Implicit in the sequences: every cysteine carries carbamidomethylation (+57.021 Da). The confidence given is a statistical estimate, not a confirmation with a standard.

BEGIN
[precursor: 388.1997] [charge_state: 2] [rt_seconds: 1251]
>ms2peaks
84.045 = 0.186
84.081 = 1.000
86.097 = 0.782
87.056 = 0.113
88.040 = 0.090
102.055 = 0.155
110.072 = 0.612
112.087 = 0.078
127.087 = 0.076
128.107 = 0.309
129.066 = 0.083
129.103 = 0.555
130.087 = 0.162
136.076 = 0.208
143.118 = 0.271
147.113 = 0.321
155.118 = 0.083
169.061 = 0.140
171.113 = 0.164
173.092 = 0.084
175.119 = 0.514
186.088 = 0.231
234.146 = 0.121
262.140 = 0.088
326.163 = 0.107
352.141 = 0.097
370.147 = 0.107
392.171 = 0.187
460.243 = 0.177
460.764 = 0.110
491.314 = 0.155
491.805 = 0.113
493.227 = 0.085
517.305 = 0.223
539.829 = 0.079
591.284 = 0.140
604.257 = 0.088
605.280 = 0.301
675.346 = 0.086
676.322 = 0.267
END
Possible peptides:
* VANVGCR (probable, 95%)
Mods: only the fixed ones
Formula: C30H54N12O10S
Monoisotopic mass: 774.3807 Da
Intensity explained: 22%
Order not shown by the fragments: N3-V4, G5-C6
Fragment ions: 175.119 = y1, 605.280 = y5, 143.118 = a2, 676.322 = y6, 392.171 = y3, 171.113 = b2, 87.056 = imm N, 112.087 = imm R-17

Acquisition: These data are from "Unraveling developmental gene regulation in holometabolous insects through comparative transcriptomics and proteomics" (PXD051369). The sample is from Bombyx mori. Sample conditions: material: whole animal; time: pupa, day 3 post-pupation; stage: pupa. The proteins had been digested by trypsin. Fragmentation was carried out by HCD, with Orbitrap Exploris 480 as the instrument.